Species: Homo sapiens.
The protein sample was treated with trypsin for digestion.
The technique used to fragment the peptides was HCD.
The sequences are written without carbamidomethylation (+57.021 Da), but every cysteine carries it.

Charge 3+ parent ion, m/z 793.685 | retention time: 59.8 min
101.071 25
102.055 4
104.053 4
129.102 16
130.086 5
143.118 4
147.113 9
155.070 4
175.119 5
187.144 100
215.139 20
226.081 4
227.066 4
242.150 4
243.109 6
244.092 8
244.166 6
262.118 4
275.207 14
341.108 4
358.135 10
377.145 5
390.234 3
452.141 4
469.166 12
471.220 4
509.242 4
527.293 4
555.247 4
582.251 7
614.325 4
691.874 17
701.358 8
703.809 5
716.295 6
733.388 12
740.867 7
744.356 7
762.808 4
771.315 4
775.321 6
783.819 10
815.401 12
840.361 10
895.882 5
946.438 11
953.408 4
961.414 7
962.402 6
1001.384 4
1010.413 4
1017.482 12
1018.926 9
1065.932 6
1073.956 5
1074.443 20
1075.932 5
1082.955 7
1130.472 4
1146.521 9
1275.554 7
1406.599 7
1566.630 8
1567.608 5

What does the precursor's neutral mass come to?
Mass (neutral) 2378.033 Da, computed as (m/z − 1.00728) × 3.

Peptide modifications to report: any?
The answer is no.

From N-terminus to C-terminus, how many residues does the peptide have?
Residue count: 20.

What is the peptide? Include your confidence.
TLQDNQLCMEEAMNSSHDKK - near certain, 99%

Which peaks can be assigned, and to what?
147.11: y1
275.21: y2
390.23: y3
527.29: y4
614.33: y5
701.36: y6
815.40: y7
946.44: y8
1017.48: y9
509.24: y9²⁺
1146.52: y10
1275.55: y11
1406.60: y12
703.81: y12²⁺
1566.63: y13
783.82: y13²⁺
840.36: y14²⁺
961.41: y16²⁺
1018.93: y17²⁺
1082.96: y18²⁺
215.14: b2
129.10: y1-H2O
130.09: y1-NH3
895.88: y15-NH3²⁺
1010.41: y17-NH3²⁺
1073.96: y18-H2O²⁺
1074.44: y18-NH3²⁺
187.14: a2
242.15: internal LQ
243.11: internal NQ
244.09: internal QD
358.14: internal QDN
471.22: internal LQDN
101.07: imm(Q)
102.06: imm(E)
104.05: imm(M)

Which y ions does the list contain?
y1, y2, y3, y4, y5, y6, y7, y8, y9, y10, y11, y12, y13, y14, y16, y17 and y18.

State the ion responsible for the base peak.
m/z 187.144 is due to a2, that is, the first 2 residues (TL), charge 1+, minus CO.

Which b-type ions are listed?
b2.

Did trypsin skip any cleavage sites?
1 (after K19).